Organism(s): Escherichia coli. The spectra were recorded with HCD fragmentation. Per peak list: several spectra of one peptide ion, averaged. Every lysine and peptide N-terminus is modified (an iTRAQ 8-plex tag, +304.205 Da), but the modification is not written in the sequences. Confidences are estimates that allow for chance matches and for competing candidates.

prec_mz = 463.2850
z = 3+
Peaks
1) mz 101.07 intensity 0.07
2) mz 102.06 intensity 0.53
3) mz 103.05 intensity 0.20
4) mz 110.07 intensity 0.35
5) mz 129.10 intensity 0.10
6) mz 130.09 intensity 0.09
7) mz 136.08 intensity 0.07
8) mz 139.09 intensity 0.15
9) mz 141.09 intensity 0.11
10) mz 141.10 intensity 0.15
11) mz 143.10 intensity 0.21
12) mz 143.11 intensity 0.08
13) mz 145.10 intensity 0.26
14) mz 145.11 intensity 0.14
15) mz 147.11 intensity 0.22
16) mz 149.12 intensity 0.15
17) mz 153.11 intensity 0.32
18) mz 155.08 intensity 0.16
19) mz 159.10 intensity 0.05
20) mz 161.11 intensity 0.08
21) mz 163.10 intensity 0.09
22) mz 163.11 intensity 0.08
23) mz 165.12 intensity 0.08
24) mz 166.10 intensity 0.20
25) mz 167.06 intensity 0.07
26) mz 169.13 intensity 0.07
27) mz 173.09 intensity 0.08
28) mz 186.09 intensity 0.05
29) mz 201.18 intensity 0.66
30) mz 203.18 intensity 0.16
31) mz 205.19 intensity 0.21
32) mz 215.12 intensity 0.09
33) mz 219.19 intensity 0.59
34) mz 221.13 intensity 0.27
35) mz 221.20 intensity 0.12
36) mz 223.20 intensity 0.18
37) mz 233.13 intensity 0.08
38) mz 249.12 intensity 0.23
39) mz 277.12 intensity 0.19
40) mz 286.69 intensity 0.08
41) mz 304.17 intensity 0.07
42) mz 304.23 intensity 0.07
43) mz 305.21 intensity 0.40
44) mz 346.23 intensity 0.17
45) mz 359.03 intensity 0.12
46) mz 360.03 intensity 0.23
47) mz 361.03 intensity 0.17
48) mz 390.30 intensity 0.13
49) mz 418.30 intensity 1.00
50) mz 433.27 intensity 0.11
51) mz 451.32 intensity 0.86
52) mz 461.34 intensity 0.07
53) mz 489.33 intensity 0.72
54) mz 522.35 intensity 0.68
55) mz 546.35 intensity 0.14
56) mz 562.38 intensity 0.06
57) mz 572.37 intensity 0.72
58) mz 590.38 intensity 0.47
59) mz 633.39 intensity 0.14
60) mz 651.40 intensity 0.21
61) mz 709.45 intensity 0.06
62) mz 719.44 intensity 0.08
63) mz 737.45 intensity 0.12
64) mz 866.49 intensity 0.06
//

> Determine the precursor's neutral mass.
1386.833 Da [(m/z − 1.00728) × 3].

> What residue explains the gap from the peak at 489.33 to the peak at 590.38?
The gap equals 101.05 and corresponds to threonine (T), which has a residue mass of 101.05.

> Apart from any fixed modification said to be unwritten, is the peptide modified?
Nope.

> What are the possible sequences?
{"LATFEAK": "very strong"}

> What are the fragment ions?
451.32 = y1; 522.35 = y2; 651.40 = y3; 418.30 = b1; 489.33 = b2; 590.38 = b3; 737.45 = b4; 866.49 = b5; 633.39 = y3-H2O; 572.37 = b3-H2O; 719.44 = b4-H2O; 390.30 = a1; 562.38 = a3; 709.45 = a4; 102.06 = immonium E; 305.21 = tag ion